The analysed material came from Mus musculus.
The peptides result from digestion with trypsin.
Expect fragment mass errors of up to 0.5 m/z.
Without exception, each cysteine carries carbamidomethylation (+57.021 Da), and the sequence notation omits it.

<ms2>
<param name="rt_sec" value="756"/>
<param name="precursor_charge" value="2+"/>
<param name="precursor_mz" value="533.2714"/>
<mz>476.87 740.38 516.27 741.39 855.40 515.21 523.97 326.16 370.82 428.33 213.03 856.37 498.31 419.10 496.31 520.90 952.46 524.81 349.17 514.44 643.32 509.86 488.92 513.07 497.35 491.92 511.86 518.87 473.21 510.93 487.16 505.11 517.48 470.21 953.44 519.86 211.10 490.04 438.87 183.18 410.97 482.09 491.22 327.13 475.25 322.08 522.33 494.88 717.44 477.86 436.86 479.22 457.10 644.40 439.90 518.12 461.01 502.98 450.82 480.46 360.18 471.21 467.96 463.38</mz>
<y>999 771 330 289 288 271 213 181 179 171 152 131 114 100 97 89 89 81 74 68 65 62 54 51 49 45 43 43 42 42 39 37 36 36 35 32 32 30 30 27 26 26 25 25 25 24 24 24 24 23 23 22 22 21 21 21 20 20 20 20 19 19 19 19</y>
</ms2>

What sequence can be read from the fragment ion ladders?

The precursor ion at m/z 533.2714 carries charge 2+, so its neutral mass is 1064.528 Da.

y ions, from the C-terminus, starting at water plus a proton (19.018):
y ion 349.17: +330.15 = an unresolved gap
y ion 496.31: +147.14 = F
y ion 643.32: +147.01 = F
y ion 740.38: +97.06 = P
y ion 855.40: +115.02 = D
y ion 952.46: +97.06 = P
Difference between MH+ and the last y ion: 113.08 = L/I

b series from the N-terminal end, starting value H+ (1.007):
b2 211.10: +210.09 = a gap that fits L/I + P (order open)
b3 326.16: +115.06 = D
b ion 717.44: +391.28 = an unresolved gap
MH+ minus water minus the last b ion: 330.08 = an unresolved gap

Reading, N- to C-terminus: LPDPFF<330.15> (unresolved stretches are given as masses). Leu and Ile weigh the same, so both are written L.

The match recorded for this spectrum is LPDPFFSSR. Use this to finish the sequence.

SSR accounts for the 330.15 gap (calc. 330.165).
Peptide mass: 1064.529 Da (calculated).

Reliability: 99%
Annotated peaks: a2 at 183.18, b2 at 211.10, b3 at 326.16, y3 at 349.17, y6^2 at 370.82, y7^2 at 428.33, y8^2 at 476.87, y4-NH3 at 479.22, y4 at 496.31, y5 at 643.32, y5 iso1 at 644.40, b6 at 717.44, y6 at 740.38, y6 iso1 at 741.39, y7 at 855.40, y7 iso1 at 856.37, y8 at 952.46, y8 iso1 at 953.44